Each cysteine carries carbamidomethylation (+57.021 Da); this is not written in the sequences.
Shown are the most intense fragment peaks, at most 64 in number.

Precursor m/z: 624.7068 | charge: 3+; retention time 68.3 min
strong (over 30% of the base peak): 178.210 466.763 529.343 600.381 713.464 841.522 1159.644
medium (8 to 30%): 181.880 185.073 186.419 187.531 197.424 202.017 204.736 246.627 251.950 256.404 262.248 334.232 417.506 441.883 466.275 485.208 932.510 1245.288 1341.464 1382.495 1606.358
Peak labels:
466.763  b9^2
529.343  y5
600.381  y6
713.464  y7
841.522  y8
932.510  b9
1159.644  b11
Assignment: TPEGLHIIAVQIAGLIAR
Estimated confidence: highly likely
Competing matches: none found
Modified residues: none
Calculated mass: 1871.0993 Da
Mass error: -0.4 ppm
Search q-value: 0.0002
Protein: Phosphatidylserine decarboxylase proenzyme (psd, A0QQS6)
Position in protein: 159-176
Measured neutral mass: 1871.099 Da
Residues whose order the peaks leave open: T1-A9, G14-R18

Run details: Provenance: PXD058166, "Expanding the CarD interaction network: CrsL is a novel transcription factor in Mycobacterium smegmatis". Material from Mycolicibacterium smegmatis was analysed. The enzyme used for digestion was trypsin. Mass spectrometer: Orbitrap Fusion Lumos. Fragmentation method: HCD.